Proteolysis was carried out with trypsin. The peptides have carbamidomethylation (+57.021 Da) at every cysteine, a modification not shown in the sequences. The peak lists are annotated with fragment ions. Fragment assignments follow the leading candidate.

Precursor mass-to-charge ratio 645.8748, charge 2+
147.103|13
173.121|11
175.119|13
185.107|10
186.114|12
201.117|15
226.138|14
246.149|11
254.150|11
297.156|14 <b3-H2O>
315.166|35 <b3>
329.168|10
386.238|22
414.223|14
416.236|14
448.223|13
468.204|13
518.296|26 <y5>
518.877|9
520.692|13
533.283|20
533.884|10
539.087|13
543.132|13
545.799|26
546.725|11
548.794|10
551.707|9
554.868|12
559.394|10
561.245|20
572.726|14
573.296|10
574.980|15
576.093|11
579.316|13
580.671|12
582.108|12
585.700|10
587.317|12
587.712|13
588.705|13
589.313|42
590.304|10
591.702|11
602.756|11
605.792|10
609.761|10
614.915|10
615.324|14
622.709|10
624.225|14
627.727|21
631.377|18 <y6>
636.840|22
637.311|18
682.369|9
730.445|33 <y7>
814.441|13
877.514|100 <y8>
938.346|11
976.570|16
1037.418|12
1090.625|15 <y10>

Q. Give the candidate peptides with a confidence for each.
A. ISNVFVIGKGEK
ID confidence: 0.99